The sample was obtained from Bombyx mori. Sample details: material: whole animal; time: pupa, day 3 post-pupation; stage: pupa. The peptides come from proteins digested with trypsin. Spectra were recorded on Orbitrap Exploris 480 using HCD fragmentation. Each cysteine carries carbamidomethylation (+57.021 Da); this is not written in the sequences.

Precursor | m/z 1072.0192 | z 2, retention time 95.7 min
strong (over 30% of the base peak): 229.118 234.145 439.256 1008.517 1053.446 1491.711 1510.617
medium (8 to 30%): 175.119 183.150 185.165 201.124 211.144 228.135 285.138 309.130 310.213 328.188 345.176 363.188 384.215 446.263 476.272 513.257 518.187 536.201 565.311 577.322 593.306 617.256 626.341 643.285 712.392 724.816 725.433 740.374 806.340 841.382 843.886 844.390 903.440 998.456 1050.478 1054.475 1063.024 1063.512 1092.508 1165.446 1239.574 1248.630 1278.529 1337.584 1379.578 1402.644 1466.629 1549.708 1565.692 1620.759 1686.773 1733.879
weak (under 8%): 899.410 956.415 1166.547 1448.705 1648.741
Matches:
1. GNHTGVESLPEYFHLLSDK (weak)
2. CHWTRAPALTRCMQAQR (very weak)
More than one peptide fits the precursor and some of the fragments.
Measured neutral mass: 2142.024 Da
Peaks accounted for (best match): y10 at 1248.630 | y6 at 712.392 | precursor-NH3(2+) at 1063.512 | y15 at 1733.879 | b3 at 309.130 | precursor-H2O(2+) at 1063.024